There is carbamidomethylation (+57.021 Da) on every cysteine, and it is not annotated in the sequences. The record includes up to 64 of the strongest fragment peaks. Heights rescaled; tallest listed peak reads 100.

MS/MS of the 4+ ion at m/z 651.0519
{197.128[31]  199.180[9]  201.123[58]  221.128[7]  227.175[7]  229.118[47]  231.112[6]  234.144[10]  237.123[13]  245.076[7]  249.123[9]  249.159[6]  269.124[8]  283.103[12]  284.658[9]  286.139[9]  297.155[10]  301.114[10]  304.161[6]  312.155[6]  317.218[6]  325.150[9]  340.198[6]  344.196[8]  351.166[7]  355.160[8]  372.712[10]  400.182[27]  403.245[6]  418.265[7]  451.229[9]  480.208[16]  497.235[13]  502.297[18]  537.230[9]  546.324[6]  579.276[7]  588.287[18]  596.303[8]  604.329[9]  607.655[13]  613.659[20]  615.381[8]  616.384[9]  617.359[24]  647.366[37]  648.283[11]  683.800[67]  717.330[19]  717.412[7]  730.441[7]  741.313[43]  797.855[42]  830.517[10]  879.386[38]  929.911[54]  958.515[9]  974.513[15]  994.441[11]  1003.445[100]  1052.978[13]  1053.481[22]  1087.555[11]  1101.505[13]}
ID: VEGNPVFTYLDAFCRDEHFER, probability 0.99
Precursor error: +1.2 ppm
Explained intensity: 69%
Bonds covered: 15 of 20
Protein match: Tryptophan--tRNA ligase (trpS, L7VPR4)
Neutral mass: 2600.178 Da
Residues whose order the peaks leave open: V1-E2, F13-D16, E20-R21
Annotation:
{197.128[31][PV internal]  199.180[9][n/a]  201.123[58][a2]  221.128[7][FT-CO internal]  227.175[7][n/a]  229.118[47][b2]  231.112[6][FT-H2O internal]  234.144[10][n/a]  237.123[13][n/a]  245.076[7][DE internal]  249.123[9][FT internal]  249.159[6][n/a]  269.124[8][GNP internal]  283.103[12][EGN-H2O internal]  284.658[9][n/a]  286.139[9][b3]  297.155[10][n/a]  301.114[10][EGN internal]  304.161[6][y2]  312.155[6][n/a]  317.218[6][n/a]  325.150[9][n/a]  340.198[6][n/a]  344.196[8][PVF internal]  351.166[7][n/a]  355.160[8][n/a]  372.712[10][n/a]  400.182[27][b4]  403.245[6][n/a]  418.265[7][n/a]  451.229[9][y3]  480.208[16][b5-NH3]  497.235[13][b5]  502.297[18][n/a]  537.230[9][n/a]  546.324[6][n/a]  579.276[7][b6-NH3]  588.287[18][y4]  596.303[8][b6]  604.329[9][n/a]  607.655[13][n/a]  613.659[20][n/a]  615.381[8][n/a]  616.384[9][n/a]  617.359[24][n/a]  647.366[37][n/a]  648.283[11][y9 2+]  683.800[67][y10 2+]  717.330[19][y5]  717.412[7][n/a]  730.441[7][n/a]  741.313[43][y11 2+]  797.855[42][y12 2+]  830.517[10][n/a]  879.386[38][y13 2+]  929.911[54][y14 2+]  958.515[9][n/a]  974.513[15][n/a]  994.441[11][y15-H2O 2+]  1003.445[100][y15 2+]  1052.978[13][y16 2+]  1053.481[22][y16 2+ isotope]  1087.555[11][n/a]  1101.505[13][y17 2+]}

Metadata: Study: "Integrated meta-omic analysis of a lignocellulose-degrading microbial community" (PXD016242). The digesting enzyme was trypsin. Instrument = Q Exactive; fragmentation = HCD.